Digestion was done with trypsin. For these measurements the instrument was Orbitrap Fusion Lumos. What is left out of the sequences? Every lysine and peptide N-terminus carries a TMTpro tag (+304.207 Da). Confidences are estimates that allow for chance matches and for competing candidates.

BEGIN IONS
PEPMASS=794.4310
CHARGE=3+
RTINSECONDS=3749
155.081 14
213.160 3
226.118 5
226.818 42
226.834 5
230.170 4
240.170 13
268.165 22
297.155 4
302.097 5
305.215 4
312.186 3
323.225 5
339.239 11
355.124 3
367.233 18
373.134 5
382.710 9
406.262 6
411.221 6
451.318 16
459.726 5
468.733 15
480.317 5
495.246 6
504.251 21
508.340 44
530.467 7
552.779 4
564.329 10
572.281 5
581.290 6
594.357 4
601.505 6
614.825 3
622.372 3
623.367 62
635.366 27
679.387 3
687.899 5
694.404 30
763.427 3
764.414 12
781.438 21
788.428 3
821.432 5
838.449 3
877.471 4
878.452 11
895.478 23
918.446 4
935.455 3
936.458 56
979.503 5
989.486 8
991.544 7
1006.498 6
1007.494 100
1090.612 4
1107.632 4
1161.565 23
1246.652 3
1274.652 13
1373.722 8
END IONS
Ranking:
  TGTAEGDAPGLVLNSAN[+0.9840]GK	confident, 99%
Modified residues: deamidation on N17; Chemical formula: C89[13C]14H171N23[15N]4O36; Calculated mass: 2380.2731 Da; Precursor error: -0.8 ppm; Explained intensity: 77%; Bond coverage: 16 of 18; Organism: Bdellovibrio bacteriovorus; Precursor neutral mass: 2380.271 Da; Order not fixed by the main ion series: G2-T3, P9-G10
Annotated peaks: 155.081 (internal PG); 213.160 (internal LV); 226.118 (internal APG); 268.165 (internal PGL); 302.097 (internal EGD); 305.215 (cleaved tag); 312.186 (y3 2+); 367.233 (internal PGLV); 373.134 (internal AEGD); 382.710 (y5-NH3 2+); 406.262 (b1); 451.318 (y1); 480.317 (internal PGLVL); 508.340 (y2); 564.329 (b3); 594.357 (internal PGLVLN); 623.367 (y3); 635.366 (b4); 679.387 (y11-NH3 2+); 687.899 (y11 2+); 694.404 (y4); 763.427 (y5-H2O); 764.414 (b5); 781.438 (y5); 788.428 (prec-H2O 3+); 821.432 (b6); 877.471 (y6-H2O); 878.452 (y6-NH3); 895.478 (y6); 918.446 (b7-H2O); 936.458 (b7); 979.503 (y18-H2O 2+); 989.486 (b8-H2O); 991.544 (y7-NH3); 1007.494 (b8); 1090.612 (y8-NH3); 1107.632 (y8); 1161.565 (b10); 1246.652 (a11); 1274.652 (b11); 1373.722 (b12)